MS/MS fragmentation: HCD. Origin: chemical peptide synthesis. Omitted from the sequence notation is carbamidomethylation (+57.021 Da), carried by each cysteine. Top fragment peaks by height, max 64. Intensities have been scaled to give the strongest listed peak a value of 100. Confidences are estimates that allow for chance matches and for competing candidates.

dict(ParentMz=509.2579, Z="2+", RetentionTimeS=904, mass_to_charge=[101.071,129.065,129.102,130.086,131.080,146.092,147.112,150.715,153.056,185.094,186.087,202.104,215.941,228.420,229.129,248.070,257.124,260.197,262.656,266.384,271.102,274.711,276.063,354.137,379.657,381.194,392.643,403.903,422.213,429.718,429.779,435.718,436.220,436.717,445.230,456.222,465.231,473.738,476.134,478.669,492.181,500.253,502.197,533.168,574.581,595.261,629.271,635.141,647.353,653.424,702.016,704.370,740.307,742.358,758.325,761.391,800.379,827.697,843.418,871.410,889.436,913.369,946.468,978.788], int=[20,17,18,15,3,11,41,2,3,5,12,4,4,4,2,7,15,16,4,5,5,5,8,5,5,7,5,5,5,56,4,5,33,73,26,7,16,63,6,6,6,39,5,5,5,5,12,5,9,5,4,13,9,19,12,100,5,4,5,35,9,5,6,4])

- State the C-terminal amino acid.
  K, lysine.

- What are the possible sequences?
  * AGQGGHSYLK | very high

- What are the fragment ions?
  y7 at 761.391, y8-NH3^2+ at 436.717, y9^2+ at 473.738, y1 at 147.112, parent-H2O^2+ at 500.253, b9 at 871.410, y8-H2O^2+ at 436.220, y8^2+ at 445.230, a2 at 101.071, y1-H2O at 129.102, b2 at 129.065, y2 at 260.197, y9-NH3^2+ at 465.231, y1-NH3 at 130.086, b3 at 257.124, y6 at 704.370, b8 at 758.325, internal-GQ at 186.087, y5 at 647.353, b8-H2O at 740.307, y8 at 889.436, y7^2+ at 381.194, y9 at 946.468, b7 at 595.261, b5-NH3 at 354.137, a3 at 229.129

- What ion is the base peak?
  mz=761.391; ion=y7; description=the last 7 residues (GGHSYLK), charge 1+

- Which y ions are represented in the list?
  y1, y2, y5, y6, y7, y8 and y9.